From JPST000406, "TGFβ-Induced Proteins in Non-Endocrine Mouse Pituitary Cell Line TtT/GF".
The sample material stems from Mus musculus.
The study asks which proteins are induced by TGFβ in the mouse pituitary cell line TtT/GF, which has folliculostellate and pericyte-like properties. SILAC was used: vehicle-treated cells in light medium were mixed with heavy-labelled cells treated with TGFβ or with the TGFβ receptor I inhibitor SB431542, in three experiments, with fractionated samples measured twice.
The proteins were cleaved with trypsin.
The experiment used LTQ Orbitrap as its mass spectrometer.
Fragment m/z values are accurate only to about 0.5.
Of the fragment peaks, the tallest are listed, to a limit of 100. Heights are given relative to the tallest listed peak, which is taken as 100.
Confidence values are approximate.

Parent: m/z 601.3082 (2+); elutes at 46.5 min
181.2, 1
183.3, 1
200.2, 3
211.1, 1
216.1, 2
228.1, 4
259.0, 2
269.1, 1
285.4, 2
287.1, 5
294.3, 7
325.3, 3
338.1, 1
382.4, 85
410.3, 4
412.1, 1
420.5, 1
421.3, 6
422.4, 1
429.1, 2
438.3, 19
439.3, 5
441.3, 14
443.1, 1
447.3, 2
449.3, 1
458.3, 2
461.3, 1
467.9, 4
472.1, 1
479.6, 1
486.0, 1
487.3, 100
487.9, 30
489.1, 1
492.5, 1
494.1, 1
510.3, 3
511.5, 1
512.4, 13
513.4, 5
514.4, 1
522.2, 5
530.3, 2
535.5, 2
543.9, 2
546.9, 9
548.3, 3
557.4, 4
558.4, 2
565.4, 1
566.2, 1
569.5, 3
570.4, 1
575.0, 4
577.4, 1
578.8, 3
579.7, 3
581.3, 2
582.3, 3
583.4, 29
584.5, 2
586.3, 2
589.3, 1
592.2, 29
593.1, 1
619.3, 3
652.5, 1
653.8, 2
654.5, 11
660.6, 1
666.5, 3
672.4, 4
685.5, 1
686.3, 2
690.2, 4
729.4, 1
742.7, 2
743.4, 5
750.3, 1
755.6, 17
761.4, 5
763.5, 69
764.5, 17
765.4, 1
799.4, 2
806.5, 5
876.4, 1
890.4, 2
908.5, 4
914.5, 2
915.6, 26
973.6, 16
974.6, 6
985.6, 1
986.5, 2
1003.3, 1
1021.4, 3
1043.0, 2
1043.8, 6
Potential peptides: {"SAGAC(cam)TAAAFLR(+6)": "secure"}
Formula: C44[13C]6H82N16O16S
Error: +0.1 ppm
Share of listed intensity explained: 28%
Cleavages seen: 8 of 11
Protein match: Cytosol aminopeptidase (Lap3, Q9CPY7)
Location: 458-469
Peak annotations: {"294.3": "y2 +LR(+6)", "441.3": "y3 +F", "512.4": "y4 +A", "583.4": "y5 +A", "654.5": "y6 +A", "755.6": "y7 +T", "915.6": "y8 +C(cam)", "458.3": "y8++", "216.1": "b3 +SAG", "287.1": "b4 +A", "548.3": "b6 +C(cam)T", "619.3": "b7 +A", "761.4": "b9 +AA", "908.5": "b10 +F", "530.3": "b6-H2O", "672.4": "b8-H2O", "743.4": "b9-H2O", "890.4": "b10-H2O", "592.2": "precursor-H2O++", "513.4": "y4 isotope", "584.5": "y5 isotope"}